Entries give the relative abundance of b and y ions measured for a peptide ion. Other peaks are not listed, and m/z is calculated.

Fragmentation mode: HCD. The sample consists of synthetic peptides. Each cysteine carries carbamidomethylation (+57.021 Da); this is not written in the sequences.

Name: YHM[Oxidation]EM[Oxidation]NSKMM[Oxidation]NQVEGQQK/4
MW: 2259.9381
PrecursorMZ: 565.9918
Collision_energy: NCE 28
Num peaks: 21
147.113 2 y_1
275.171 5 y_2
301.130 11 b_2
344.685 3 y_6++
362.625 4 b_5++
419.647 3 b_6++
460.251 26 y_4
463.163 3 b_7++
482.515 31 b_11+++
525.202 21 b_12+++
527.210 2 b_8++
558.224 1 b_13+++
577.208 3 b_4
589.294 100 y_5
592.730 3 b_9++
666.248 13 b_10++
688.362 37 y_6
723.269 21 b_11++
787.299 24 b_12++
816.421 1 y_7
836.833 2 b_13++

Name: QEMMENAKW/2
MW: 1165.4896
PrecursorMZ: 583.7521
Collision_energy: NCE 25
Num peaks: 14
205.097 100 y_1
258.108 39 b_2
333.192 44 y_2
389.149 11 b_3
389.681 14 y_6++
404.229 19 y_3
455.202 32 y_7++
481.707 18 b_8++
518.272 44 y_4
647.315 94 y_5
778.355 81 y_6
834.312 12 b_7
909.396 92 y_7
1038.438 15 y_8

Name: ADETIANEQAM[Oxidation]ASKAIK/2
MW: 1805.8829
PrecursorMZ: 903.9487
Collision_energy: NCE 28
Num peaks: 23
147.113 27 y_1
187.071 18 b_2
260.197 18 y_2
316.114 18 b_3
331.234 27 y_3
417.162 64 b_4
530.246 36 b_5
546.361 18 y_5
601.283 18 b_6
617.398 18 y_6
639.330 27 y_12++
695.872 36 y_13++
746.395 45 y_14++
764.433 18 y_7
774.354 18 b_15++
810.917 45 y_15++
835.471 27 y_8
844.368 18 b_8
963.529 36 y_9
1092.572 36 y_10
1206.615 64 y_11
1277.652 100 y_12
1390.736 18 y_13

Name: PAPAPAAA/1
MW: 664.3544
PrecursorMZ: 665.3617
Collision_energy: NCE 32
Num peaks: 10
169.097 43 b_2
266.150 19 b_3
329.182 100 y_4
337.187 61 b_4
400.219 6 y_5
434.240 6 b_5
497.272 55 y_6
505.277 7 b_6
568.309 8 y_7
576.314 9 b_7

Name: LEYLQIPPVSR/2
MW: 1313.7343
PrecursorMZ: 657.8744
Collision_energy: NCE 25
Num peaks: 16
175.119 1 y_1
243.134 17 b_2
262.151 3 y_2
398.737 2 y_7++
406.197 21 b_3
455.279 1 y_8++
458.272 4 y_4
519.281 8 b_4
536.811 5 y_9++
555.325 100 y_5
647.340 16 b_5
668.409 28 y_6
760.424 16 b_6
796.468 27 y_7
909.552 10 y_8
1072.615 7 y_9

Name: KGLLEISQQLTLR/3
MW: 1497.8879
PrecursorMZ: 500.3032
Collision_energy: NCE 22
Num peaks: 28
175.119 7 y_1
195.129 1 y_3++
251.671 7 y_4++
271.171 2 b_5++
288.203 12 y_2
299.208 3 b_3
315.700 10 y_5++
327.713 8 b_6++
371.229 26 b_7++
379.730 12 y_6++
389.251 83 y_3
412.292 13 b_4
423.246 13 y_7++
435.258 13 b_8++
479.788 5 y_8++
499.287 38 b_9++
502.335 100 y_4
541.334 53 b_5
544.309 1 y_9++
555.830 9 b_10++
606.353 4 b_11++
630.393 81 y_5
654.419 75 b_6
741.451 36 b_7
758.452 17 y_6
845.484 9 y_7
869.509 24 b_8
997.568 19 b_9